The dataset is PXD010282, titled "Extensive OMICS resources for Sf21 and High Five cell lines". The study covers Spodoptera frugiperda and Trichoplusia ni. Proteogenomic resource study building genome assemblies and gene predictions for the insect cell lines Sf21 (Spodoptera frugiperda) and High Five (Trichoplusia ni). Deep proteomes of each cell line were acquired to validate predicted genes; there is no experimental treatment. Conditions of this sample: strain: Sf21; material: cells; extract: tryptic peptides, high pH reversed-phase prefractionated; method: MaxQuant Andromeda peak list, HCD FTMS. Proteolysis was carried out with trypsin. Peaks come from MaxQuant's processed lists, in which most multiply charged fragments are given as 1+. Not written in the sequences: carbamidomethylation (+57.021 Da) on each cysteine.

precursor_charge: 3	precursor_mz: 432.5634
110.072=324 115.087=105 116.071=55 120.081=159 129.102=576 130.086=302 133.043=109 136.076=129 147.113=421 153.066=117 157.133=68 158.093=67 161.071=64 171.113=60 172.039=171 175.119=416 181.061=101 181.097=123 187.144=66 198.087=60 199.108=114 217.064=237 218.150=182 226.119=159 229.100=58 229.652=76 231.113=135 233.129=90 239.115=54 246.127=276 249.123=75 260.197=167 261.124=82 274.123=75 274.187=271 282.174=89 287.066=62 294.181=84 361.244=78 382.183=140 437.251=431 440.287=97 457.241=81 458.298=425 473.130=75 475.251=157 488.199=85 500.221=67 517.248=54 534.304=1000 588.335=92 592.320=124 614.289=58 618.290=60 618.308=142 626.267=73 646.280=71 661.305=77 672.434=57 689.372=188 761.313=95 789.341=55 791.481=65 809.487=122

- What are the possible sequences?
  M[Oxidation]NPQHTIPTLK, probability 99%

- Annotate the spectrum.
  imm H at 110.072, y1-H2O at 129.102, y1-NH3 at 130.086, y1 at 147.113, b2-CH4SO at 198.087, y4++ at 229.652, y2 at 260.197, y3 at 361.244, y4-H2O at 440.287, y4 at 458.298, b6-CH4SO at 661.305, y6 at 672.434, y7-H2O at 791.481, y7 at 809.487

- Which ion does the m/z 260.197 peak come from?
  The peak at m/z 260.197 is the ion y2, which here means the last 2 residues (LK), charge 1+.

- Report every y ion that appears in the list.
  y1, y2, y3, y4, y6 and y7.